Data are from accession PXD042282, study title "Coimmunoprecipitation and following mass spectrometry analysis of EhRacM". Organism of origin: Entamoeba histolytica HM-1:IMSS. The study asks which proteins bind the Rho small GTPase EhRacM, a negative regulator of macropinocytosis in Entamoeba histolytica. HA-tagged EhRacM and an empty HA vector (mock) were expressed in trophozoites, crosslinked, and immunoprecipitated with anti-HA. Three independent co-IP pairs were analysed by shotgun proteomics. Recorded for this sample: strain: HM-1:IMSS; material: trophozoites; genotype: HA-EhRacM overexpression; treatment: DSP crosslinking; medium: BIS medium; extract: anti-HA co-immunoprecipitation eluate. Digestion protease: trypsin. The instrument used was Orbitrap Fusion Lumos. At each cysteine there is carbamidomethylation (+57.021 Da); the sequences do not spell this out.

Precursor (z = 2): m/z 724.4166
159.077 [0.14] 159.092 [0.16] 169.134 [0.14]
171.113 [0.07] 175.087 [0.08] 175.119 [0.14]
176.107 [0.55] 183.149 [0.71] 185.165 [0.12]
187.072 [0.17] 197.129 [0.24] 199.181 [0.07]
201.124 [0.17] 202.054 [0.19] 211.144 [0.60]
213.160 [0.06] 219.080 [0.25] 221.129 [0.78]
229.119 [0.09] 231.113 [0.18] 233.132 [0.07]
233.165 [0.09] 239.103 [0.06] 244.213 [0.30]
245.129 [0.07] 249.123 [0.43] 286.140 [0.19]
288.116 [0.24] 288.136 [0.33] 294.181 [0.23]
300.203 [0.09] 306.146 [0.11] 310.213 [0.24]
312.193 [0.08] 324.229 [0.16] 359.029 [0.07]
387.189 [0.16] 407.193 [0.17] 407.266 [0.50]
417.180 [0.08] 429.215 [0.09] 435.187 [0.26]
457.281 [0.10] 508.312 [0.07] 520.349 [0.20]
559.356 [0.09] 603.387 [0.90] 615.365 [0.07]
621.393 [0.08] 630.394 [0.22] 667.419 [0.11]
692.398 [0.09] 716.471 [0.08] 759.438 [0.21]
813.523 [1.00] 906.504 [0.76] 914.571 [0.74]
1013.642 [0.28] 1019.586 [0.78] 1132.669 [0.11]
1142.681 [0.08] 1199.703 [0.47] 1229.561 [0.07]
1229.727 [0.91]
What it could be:
- FTGEVTPLPVIFK, 99%
Elemental formula: C71H110N14O18 | Monoisotopic mass: 1446.8123 Da | Precursor mass error: +4.4 ppm | Backbone bonds with an ion: 9 of 12 | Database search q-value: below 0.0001 | From protein: 1-phosphatidylinositol 4-kinase (EHI_148700, C4LT40) | Protein positions: 1388-1400 | Organism: Entamoeba histolytica | Precursor neutral mass: 1446.819 Da | Residues the ladder does not order: F1-T2, P9-V10, F12-K13
Peak labels:
y2+ 294.181
y3+ 407.266
y5+ 603.387
y6+ 716.471
y7+ 813.523
y8+ 914.571
y9+ 1013.642
y10+ 1142.681
y11+ 1199.703
b2+ 249.123
b3+ 306.146
b4+ 435.187
b2-H2O+ 231.113
b3-H2O+ 288.136
b4-H2O+ 417.180
a2+ 221.129
a4+ 407.193
internal-GEV 286.140
internal-TGE 288.116
internal-LPV 310.213
internal-TPL 312.193
internal-TGEV 387.189
internal-PVIF 457.281
internal-PLPVI 520.349
internal-PLPVIF 667.419
Further peaks fit a co-eluting peptide: AM[Oxidation]PIIFEAGTLLR (2+, m/z 724.40): y1+ 175.119, b2+ 219.080, b4+ 429.215, y5+ 559.356, y6+ 630.394, y7+ 759.438, y8+ 906.504, y9+ 1019.586, y10+ 1132.669, y11+ 1229.727